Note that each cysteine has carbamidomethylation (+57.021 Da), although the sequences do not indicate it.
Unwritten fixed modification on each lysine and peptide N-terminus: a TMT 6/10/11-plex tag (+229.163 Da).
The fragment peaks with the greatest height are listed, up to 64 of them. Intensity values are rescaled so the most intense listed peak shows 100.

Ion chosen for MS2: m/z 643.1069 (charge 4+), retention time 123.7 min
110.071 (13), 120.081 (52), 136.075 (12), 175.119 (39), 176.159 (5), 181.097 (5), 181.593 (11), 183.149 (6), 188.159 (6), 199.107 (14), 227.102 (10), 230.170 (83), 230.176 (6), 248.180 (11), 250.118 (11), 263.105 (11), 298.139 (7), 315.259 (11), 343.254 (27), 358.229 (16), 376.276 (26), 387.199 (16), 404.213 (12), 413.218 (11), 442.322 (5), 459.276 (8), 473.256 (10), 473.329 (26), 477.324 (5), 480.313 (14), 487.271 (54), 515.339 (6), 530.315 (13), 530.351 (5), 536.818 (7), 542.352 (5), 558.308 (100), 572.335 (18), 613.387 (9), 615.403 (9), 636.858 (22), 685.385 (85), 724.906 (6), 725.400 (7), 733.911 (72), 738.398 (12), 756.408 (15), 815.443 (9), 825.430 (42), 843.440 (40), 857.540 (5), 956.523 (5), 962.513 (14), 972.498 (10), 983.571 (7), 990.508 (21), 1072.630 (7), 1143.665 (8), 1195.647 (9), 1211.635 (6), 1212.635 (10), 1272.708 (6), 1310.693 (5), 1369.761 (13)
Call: QEAPTSFLPPEASQLKPDR
Confidence: 99%
Runners-up: none in contention
Modified residues: only the fixed ones
Formula: C109[13C]8H187N27[15N]2O35
Calculated monoisotopic mass: 2568.3953 Da
Precursor mass error: +1.2 ppm
Matched intensity: 73%
Bond coverage: 14 of 18
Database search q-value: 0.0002
Peak annotations:
110.071 13 n/a
120.081 52 F immonium
136.075 12 n/a
175.119 39 y1
176.159 5 n/a
181.097 5 internal PT-H2O
181.593 11 n/a
183.149 6 n/a
188.159 6 n/a
199.107 14 internal PT
227.102 10 internal PE
230.170 83 whole tag
230.176 6 n/a
248.180 11 n/a
250.118 11 n/a
263.105 11 n/a
298.139 7 internal EAP
315.259 11 n/a
343.254 27 n/a
358.229 16 b1
376.276 26 n/a
387.199 16 y3
404.213 12 n/a
413.218 11 n/a
442.322 5 n/a
459.276 8 a2
473.256 10 n/a
473.329 26 n/a
477.324 5 n/a
480.313 14 n/a
487.271 54 b2
515.339 6 n/a
530.315 13 a3
530.351 5 n/a
536.818 7 y7++
542.352 5 n/a
558.308 100 b3
572.335 18 y8++
613.387 9 n/a
615.403 9 n/a
636.858 22 y9++
685.385 85 y10++
724.906 6 y11-H2O++
725.400 7 y11-NH3++
733.911 72 y11++
738.398 12 b5-H2O
756.408 15 b5
815.443 9 a6
825.430 42 b6-H2O
843.440 40 b6
857.540 5 y5
956.523 5 n/a
962.513 14 a7
972.498 10 b7-H2O
983.571 7 n/a
990.508 21 b7
1072.630 7 y7
1143.665 8 y8
1195.647 9 n/a
1211.635 6 n/a
1212.635 10 n/a
1272.708 6 y9
1310.693 5 n/a
1369.761 13 y10

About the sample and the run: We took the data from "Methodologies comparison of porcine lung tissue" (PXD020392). The sample under study is from Sus scrofa domesticus. The protein sample was treated with trypsin for digestion. Which instrument and fragmentation? Orbitrap Fusion Lumos and HCD.